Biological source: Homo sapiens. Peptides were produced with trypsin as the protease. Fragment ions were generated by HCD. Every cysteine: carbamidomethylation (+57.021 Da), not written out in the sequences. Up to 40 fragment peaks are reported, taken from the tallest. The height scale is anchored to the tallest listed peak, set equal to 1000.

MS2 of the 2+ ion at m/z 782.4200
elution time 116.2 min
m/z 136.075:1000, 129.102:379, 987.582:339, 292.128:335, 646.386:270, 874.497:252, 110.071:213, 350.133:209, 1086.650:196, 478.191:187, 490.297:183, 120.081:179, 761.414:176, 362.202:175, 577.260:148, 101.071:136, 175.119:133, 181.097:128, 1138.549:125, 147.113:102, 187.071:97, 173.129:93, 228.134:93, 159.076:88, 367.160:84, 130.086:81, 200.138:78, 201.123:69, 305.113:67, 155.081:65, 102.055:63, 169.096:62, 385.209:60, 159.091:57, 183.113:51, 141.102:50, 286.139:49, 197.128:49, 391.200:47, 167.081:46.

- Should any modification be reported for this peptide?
  No modifications to list.

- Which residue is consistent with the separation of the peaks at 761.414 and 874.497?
  That is a gap of 113.083, so it matches leucine or isoleucine (L/I) (residue mass 113.084).

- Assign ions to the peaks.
  147.113 = y1; 362.202 = y4; 490.297 = y5; 646.386 = y7; 761.414 = y8; 874.497 = y9; 987.582 = y10; 1086.650 = y11; 187.071 = b2; 350.133 = b3; 478.191 = b4; 577.260 = b5; 129.102 = y1-H2O; 130.086 = y1-NH3; 159.076 = a2; 200.138 = int. QV-CO; 228.134 = int. QV; 286.139 = int. LDG; 292.128 = int. YQ; 385.209 = int. LDGV; 101.071 = imm. Q; 136.075 = imm. Y

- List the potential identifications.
  1. DAYQVILDGVKGGTK (confidence 99%)

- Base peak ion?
  m/z: 136.075 | Ion: imm. Y | Description: the immonium ion of tyrosine